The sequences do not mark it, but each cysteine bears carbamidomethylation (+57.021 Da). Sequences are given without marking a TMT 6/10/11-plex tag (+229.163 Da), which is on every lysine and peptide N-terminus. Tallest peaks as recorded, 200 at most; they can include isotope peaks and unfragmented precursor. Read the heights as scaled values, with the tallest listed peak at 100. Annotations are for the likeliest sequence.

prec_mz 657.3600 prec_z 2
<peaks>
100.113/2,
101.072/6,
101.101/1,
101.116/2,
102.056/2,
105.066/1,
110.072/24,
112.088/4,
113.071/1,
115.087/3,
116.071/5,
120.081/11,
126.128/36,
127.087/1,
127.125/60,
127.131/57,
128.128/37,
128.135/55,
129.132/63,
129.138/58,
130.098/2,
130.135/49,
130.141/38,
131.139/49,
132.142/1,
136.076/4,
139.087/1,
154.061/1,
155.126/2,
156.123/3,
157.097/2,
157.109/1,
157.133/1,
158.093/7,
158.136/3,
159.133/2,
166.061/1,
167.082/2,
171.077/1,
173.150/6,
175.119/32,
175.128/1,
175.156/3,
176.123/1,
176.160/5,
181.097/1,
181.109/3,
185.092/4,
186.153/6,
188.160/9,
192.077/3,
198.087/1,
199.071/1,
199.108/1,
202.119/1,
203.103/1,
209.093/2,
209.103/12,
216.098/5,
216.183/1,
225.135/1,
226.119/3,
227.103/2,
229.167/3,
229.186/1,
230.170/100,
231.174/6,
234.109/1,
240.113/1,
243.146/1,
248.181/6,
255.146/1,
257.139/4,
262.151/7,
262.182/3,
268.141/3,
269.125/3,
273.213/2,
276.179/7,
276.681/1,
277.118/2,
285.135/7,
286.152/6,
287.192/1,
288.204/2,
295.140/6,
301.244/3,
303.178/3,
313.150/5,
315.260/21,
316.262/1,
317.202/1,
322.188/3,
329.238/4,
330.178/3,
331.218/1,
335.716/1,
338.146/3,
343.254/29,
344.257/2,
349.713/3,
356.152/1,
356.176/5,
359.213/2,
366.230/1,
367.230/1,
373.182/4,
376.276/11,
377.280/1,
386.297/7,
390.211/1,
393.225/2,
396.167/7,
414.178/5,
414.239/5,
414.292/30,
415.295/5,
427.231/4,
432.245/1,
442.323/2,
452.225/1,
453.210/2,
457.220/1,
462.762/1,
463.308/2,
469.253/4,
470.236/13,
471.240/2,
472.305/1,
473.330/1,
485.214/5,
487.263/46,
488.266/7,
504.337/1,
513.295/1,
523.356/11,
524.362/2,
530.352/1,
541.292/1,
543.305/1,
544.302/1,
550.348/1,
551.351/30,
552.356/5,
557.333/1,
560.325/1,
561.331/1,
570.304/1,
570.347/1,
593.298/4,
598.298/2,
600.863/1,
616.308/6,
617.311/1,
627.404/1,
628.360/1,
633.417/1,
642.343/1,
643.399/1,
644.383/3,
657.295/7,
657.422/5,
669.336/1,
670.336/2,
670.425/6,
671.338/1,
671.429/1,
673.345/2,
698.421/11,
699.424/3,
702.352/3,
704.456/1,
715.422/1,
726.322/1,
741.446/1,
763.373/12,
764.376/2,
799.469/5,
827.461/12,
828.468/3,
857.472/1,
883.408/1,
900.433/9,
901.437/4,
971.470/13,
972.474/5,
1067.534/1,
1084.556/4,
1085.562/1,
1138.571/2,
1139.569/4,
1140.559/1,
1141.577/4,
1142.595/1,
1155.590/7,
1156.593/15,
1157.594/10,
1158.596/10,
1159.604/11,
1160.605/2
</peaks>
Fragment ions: 175.119 -> y1 +R, 303.178 -> y2 +Q, 390.211 -> y3 +S, 487.263 -> y4 +P, 616.308 -> y5 +E, 763.373 -> y6 +F, 900.433 -> y7 +H, 971.470 -> y8 +A, 343.254 -> b1 +L, 414.292 -> b2 +A, 551.351 -> b3 +H, 698.421 -> b4 +F, 349.713 -> b4++, 827.461 -> b5 +E, 414.239 -> b5++, 462.762 -> b6++ +P, 570.304 -> b8++ +SQ, 157.109 -> y1-H2O, 158.093 -> y1-NH3, 286.152 -> y2-NH3, 373.182 -> y3-NH3, 469.253 -> y4-H2O, 470.236 -> y4-NH3, 598.298 -> y5-H2O, 883.408 -> y7-NH3, 315.260 -> a1, 386.297 -> a2, 523.356 -> a3, 670.425 -> a4, 799.469 -> a5, 157.097 -> internal PS-CO, 167.082 -> internal PS-H2O, 181.109 -> internal AH-CO, 185.092 -> internal PS, 198.087 -> internal SQ-H2O, 199.108 -> internal EP-CO, 209.093 -> internal EP-H2O, 209.103 -> internal AH, 216.098 -> internal SQ, 227.103 -> internal EP, 257.139 -> internal HF-CO, 277.118 -> internal FE, 285.135 -> internal HF, 295.140 -> internal PSQ-H2O, 313.150 -> internal PSQ, 396.167 -> internal HFE-H2O, 414.178 -> internal HFE, 485.214 -> internal AHFE, 101.072 -> immonium Q, 102.056 -> immonium E, 110.072 -> immonium H, 112.088 -> immonium R-NH3, 120.081 -> immonium F, 230.170 -> cleaved tag, 126.128 -> reporter ion, 127.125 -> reporter ion, 127.131 -> reporter ion, 128.128 -> reporter ion, 128.135 -> reporter ion, 129.132 -> reporter ion, 129.138 -> reporter ion, 130.135 -> reporter ion, 130.141 -> reporter ion, 131.139 -> reporter ion, 132.142 -> reporter ion isotope, 176.123 -> y1 isotope, 231.174 -> cleaved tag isotope, 316.262 -> a1 isotope, 344.257 -> b1 isotope, 415.295 -> b2 isotope, 471.240 -> y4-NH3 isotope, 488.266 -> y4 isotope, 524.362 -> a3 isotope, 552.356 -> b3 isotope, 617.311 -> y5 isotope, 671.429 -> a4 isotope, 699.424 -> b4 isotope, 764.376 -> y6 isotope, 828.468 -> b5 isotope, 901.437 -> y7 isotope, 972.474 -> y8 isotope
Best candidate: LAHFEPSQR
Conf.: very likely, 90%
Competing matches: n/a
Modifications: only the fixed ones | Chemical formula: C56[13C]4H93N16[15N]O16 | Mass error: -2.8 ppm | Cleavages seen: 8 of 8 | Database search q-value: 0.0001 | Species: Mus musculus | Residues whose order the peaks leave open: none

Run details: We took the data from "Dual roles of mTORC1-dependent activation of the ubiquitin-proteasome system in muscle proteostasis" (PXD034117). Sampled organism(s): Mus musculus. Sample conditions: material: skeletal muscle. Protease for the digest: trypsin. Instrument of acquisition: Q Exactive HF.